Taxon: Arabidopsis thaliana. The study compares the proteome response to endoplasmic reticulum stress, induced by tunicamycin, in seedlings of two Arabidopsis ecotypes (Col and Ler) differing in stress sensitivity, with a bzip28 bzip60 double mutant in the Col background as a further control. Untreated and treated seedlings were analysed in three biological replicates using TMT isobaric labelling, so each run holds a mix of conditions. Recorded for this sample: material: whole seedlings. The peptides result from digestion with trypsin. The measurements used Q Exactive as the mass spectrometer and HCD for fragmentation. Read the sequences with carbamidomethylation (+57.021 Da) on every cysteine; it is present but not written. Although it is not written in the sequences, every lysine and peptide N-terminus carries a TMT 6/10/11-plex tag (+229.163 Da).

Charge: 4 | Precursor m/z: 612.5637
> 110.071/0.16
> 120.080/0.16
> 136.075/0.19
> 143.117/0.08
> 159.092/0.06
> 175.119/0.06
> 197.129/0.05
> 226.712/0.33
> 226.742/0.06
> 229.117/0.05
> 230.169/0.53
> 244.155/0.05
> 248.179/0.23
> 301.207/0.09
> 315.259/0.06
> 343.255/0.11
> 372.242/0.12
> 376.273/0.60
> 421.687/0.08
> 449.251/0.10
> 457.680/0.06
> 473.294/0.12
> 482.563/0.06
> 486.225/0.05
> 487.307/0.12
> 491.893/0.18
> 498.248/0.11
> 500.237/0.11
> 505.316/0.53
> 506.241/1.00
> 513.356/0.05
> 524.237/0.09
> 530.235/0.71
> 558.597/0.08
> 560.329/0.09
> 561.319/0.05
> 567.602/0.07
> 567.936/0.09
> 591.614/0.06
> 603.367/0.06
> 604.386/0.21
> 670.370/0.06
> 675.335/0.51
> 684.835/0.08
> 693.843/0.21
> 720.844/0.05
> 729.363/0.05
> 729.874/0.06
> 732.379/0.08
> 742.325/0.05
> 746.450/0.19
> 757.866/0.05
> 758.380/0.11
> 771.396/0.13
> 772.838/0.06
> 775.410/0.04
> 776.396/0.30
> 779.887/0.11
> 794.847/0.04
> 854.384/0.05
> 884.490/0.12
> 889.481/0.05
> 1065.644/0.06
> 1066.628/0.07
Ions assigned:
- y1, 376.273
- y2, 505.316
- y3, 604.386
- y5, 746.450
- y10 2+, 693.843
- y11 2+, 729.363
- y12 2+, 779.887
- b1, 301.207
- b2, 372.242
- b3, 473.294
- b4, 560.329
- b5, 675.335
- b6, 776.396
- b7, 889.481
- y2-H2O, 487.307
- y2-H2O 2+, 244.155
- y7-NH3 2+, 498.248
- y10-H2O 2+, 684.835
- y11-NH3 2+, 720.844
- b6-H2O, 758.380
- int VE, 229.117
- imm Y, 136.075
- whole tag, 230.169
- y11 2+ 13C, 729.874
Candidate sequences:
* AATSDTLTAPYNDIAAVEK with a calcium ion in place of two protons (+37.947 Da) (unlocalised) (0.90)
Neutral mass: 2446.226 Da